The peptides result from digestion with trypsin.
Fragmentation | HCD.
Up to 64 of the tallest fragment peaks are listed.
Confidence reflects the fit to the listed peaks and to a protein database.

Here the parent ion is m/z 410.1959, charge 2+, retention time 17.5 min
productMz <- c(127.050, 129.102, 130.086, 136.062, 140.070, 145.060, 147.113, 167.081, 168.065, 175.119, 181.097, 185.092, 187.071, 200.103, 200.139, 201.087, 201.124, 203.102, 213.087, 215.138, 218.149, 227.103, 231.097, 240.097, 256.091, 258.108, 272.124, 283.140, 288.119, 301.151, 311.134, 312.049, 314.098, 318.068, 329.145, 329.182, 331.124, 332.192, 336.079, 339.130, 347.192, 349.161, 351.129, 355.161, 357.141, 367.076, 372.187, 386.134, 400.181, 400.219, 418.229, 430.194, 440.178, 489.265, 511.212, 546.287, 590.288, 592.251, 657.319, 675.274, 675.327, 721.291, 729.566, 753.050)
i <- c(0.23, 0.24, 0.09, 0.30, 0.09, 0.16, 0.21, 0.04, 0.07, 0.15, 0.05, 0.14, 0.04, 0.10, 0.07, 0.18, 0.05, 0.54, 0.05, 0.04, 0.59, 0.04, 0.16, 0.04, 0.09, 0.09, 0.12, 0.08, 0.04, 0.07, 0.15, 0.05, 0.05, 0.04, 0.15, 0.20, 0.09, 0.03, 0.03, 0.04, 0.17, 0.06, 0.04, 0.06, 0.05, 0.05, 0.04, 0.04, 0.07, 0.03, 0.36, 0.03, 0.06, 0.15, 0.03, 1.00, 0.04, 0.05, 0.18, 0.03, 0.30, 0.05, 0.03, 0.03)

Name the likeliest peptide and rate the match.
(carb)-TEGAAEAK, probability 99%

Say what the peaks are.
147.113 y1
218.149 y2
347.192 y3
418.229 y4
489.265 y5
546.287 y6
675.327 y7
145.060 b1
331.124 b3
129.102 y1-H2O
130.086 y1-NH3
200.139 y2-H2O
201.124 y2-NH3
329.182 y3-H2O
400.219 y4-H2O
657.319 y7-H2O
256.091 b2-H2O
187.071 internal EG
200.103 internal GAA
201.087 internal AE
240.097 internal EGA-H2O
258.108 internal EGA
272.124 internal AAE
329.145 internal EGAA

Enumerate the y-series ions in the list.
y1, y2, y3, y4, y5, y6 and y7.

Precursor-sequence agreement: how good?
Theoretical m/z 410.1958; mass error +0.3 ppm.